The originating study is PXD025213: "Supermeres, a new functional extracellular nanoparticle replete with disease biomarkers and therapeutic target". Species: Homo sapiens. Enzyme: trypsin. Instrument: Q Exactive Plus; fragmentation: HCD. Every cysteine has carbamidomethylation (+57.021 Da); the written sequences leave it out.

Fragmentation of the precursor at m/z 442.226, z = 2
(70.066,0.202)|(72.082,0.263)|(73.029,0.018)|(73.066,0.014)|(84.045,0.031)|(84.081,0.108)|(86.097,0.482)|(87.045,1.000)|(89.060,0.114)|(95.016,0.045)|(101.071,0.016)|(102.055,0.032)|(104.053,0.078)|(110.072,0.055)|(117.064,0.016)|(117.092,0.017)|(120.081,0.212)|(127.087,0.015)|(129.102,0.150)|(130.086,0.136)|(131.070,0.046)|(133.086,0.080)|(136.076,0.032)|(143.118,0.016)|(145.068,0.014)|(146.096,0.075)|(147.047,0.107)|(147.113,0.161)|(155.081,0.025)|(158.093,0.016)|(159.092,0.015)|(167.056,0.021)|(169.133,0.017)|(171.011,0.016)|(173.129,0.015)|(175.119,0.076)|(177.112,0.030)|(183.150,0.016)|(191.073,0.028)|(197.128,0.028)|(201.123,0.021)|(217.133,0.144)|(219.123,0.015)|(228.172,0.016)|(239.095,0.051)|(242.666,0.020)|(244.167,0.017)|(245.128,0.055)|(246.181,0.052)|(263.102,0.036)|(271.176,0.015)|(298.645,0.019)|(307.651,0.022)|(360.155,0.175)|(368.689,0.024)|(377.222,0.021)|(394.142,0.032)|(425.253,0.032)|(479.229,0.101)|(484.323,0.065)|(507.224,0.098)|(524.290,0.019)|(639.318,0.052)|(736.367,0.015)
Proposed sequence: no peptide assigned
Neutral mass: 882.437 Da